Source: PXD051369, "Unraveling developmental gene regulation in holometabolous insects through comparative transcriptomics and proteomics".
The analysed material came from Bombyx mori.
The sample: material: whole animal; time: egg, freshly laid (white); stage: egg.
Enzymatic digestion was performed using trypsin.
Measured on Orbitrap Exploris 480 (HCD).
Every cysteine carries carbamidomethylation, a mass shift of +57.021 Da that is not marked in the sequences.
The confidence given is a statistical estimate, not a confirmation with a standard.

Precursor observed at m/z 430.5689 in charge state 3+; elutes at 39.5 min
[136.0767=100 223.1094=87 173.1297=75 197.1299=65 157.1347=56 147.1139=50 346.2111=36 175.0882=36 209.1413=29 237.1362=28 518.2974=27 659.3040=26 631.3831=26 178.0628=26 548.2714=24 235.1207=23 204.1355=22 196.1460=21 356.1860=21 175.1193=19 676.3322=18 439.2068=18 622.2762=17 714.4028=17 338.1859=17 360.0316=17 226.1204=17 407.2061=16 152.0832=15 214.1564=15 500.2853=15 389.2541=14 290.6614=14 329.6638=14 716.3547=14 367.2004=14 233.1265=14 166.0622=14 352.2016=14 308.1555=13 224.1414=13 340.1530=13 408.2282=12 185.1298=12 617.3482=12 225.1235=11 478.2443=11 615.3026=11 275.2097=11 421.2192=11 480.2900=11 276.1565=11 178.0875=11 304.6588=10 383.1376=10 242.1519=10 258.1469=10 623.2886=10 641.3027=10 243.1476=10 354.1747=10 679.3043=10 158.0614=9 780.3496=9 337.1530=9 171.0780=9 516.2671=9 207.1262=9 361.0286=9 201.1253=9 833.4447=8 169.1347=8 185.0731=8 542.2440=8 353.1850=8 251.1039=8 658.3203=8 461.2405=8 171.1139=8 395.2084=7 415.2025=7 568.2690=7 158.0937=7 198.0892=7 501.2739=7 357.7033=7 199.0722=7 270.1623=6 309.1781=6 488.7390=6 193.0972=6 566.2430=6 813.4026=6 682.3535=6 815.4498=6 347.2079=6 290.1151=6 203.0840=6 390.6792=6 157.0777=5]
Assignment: QIQSW(+15.99)IENKK
Match probability: 75%
Measured neutral mass: 1288.685 Da
Fragment ions: y1 147.1139 | a2 214.1564 | b2-H2O 224.1414 | b2-NH3 225.1235 | b2 242.1519 | y2 275.2097 | b3-H2O 352.2016 | b3-NH3 353.1850 | y3 389.2541 | y6-H2O^2+ 408.2282 | y4-H2O 500.2853 | y4-NH3 501.2739 | y8-NH3^2+ 516.2671 | y4 518.2974 | y5 631.3831 | b5-H2O 641.3027 | y6-H2O 815.4498